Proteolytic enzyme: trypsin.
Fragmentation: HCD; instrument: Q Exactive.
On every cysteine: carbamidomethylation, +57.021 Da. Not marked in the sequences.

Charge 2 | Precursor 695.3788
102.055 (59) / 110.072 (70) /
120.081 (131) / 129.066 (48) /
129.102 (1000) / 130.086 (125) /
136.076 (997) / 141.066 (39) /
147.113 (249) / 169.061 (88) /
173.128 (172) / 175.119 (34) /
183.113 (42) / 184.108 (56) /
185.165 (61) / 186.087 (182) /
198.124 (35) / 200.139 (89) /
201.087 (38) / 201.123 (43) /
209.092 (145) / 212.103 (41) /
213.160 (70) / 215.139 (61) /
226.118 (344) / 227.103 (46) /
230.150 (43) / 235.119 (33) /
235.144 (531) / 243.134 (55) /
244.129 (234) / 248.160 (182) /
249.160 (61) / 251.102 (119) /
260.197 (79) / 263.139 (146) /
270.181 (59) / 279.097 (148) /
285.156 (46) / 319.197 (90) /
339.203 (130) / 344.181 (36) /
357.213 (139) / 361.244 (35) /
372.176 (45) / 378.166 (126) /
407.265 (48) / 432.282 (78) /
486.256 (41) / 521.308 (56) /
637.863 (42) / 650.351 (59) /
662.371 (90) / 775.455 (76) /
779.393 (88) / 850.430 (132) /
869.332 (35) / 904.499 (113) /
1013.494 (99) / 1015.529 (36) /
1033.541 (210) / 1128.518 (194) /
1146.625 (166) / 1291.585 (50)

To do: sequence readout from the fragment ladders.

At charge 2+, a precursor m/z of 695.3788 gives a neutral mass of 1388.743 Da.

Beginning at water plus a proton (19.018), read the y ions from the C-terminus:
y1 147.113: +128.095 = K
y2 248.160: +101.047 = T
y3 319.197: +71.037 = A
y4 432.282: +113.085 = L/I
y6 662.371: +230.089 = a gap, perhaps E + T, or M + V
y7 775.455: +113.084 = L/I
y8 904.499: +129.044 = E
y9 1033.541: +129.042 = E
y10 1146.625: +113.084 = L/I
From the last y ion to the intact peptide (MH+): 243.13 = a gap, perhaps D + K, or R + S

Here is the b series, read from the N-terminus and starting from a proton (1.007):
b2 244.129: +243.122 = a gap, perhaps D + K, or R + S
b3 357.213: +113.084 = L/I
b4 486.256: +129.043 = E

From these steps alone: [243.122]LEEL[230.089]LATK. Each L may be isoleucine.

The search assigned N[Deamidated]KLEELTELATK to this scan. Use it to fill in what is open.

243.122: N[Deamidated]K, 243.122 by calculation
230.089: TE, 230.090 by calculation
Whole peptide: calculated 1388.740 Da, measured 1388.743.

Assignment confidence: 0.99
Matched peaks: 102.06 is imm(E), 129.10 is y1-H2O, 130.09 is y1-NH3, 147.11 is y1, 226.12 is b2-H2O, 227.10 is b2-NH3, 230.15 is y2-H2O, 244.13 is b2, 248.16 is y2, 319.20 is y3, 339.20 is b3-H2O, 344.18 is ELT internal, 357.21 is b3, 372.18 is LEE internal, 432.28 is y4, 486.26 is b4, 637.86 is y11^2, 662.37 is y6, 775.46 is y7, 904.50 is y8, 1015.53 is y9-H2O, 1033.54 is y9, 1146.63 is y10